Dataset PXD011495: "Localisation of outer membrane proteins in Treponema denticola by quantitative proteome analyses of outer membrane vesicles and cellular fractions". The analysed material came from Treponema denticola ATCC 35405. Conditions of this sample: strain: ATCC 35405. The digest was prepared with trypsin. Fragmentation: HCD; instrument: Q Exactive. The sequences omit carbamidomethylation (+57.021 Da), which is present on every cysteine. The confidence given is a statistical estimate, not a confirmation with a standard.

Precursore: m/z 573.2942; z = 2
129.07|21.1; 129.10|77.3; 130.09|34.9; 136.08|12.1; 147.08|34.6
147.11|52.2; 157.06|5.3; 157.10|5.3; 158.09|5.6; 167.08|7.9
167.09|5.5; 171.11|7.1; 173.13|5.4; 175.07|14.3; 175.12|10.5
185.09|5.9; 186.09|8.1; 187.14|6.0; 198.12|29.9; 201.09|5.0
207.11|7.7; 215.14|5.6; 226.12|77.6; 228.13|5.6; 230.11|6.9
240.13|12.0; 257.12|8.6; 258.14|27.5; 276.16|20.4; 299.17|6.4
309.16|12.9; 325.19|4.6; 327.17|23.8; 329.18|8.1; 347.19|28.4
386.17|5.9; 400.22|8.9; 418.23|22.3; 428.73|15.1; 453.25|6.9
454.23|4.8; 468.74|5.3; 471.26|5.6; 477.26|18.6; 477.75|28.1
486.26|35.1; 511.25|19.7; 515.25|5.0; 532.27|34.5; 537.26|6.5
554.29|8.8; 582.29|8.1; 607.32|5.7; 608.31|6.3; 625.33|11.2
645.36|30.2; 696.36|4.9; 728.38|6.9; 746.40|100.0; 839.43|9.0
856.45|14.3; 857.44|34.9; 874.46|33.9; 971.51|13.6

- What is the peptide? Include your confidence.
  SSPQTLNAAEK
Reliability: 0.99

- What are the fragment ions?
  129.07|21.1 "unknown"; 129.10|77.3 "y1-H2O"; 130.09|34.9 "y1-NH3"; 136.08|12.1 "unknown"; 147.08|34.6 "a2"
147.11|52.2 "y1"; 157.06|5.3 "b2-H2O"; 157.10|5.3 "int(SP-CO)"; 158.09|5.6 "int(NA-CO)"; 167.08|7.9 "int(SP-H2O)"
167.09|5.5 "unknown"; 171.11|7.1 "unknown"; 173.13|5.4 "unknown"; 175.07|14.3 "b2"; 175.12|10.5 "unknown"
185.09|5.9 "int(SP)"; 186.09|8.1 "int(NA)"; 187.14|6.0 "int(TL-CO)"; 198.12|29.9 "int(PQ-CO)"; 201.09|5.0 "int(AE)"
207.11|7.7 "unknown"; 215.14|5.6 "int(TL)"; 226.12|77.6 "int(PQ)"; 228.13|5.6 "int(LN)"; 230.11|6.9 "int(QT)"
240.13|12.0 "unknown"; 257.12|8.6 "int(NAA)"; 258.14|27.5 "y2-H2O"; 276.16|20.4 "y2"; 299.17|6.4 "int(LNA)"
309.16|12.9 "int(PQT-H2O)"; 325.19|4.6 "unknown"; 327.17|23.8 "int(PQT)"; 329.18|8.1 "y3-H2O"; 347.19|28.4 "y3"
386.17|5.9 "int(NAAE)"; 400.22|8.9 "y4-H2O"; 418.23|22.3 "y4"; 428.73|15.1 "y8-H2O++"; 453.25|6.9 "unknown"
454.23|4.8 "unknown"; 468.74|5.3 "unknown"; 471.26|5.6 "unknown"; 477.26|18.6 "y9-H2O++"; 477.75|28.1 "y9-NH3++"
486.26|35.1 "y9++"; 511.25|19.7 "unknown"; 515.25|5.0 "y5-NH3"; 532.27|34.5 "y5"; 537.26|6.5 "unknown"
554.29|8.8 "int(PQTLN)"; 582.29|8.1 "unknown"; 607.32|5.7 "unknown"; 608.31|6.3 "unknown"; 625.33|11.2 "int(PQTLNA)"
645.36|30.2 "y6"; 696.36|4.9 "unknown"; 728.38|6.9 "unknown"; 746.40|100.0 "y7"; 839.43|9.0 "unknown"
856.45|14.3 "y8-H2O"; 857.44|34.9 "y8-NH3"; 874.46|33.9 "y8"; 971.51|13.6 "y9"

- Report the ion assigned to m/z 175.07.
  The ion at m/z 175.07 is b2, corresponding to the first 2 residues (SS), charge 1+.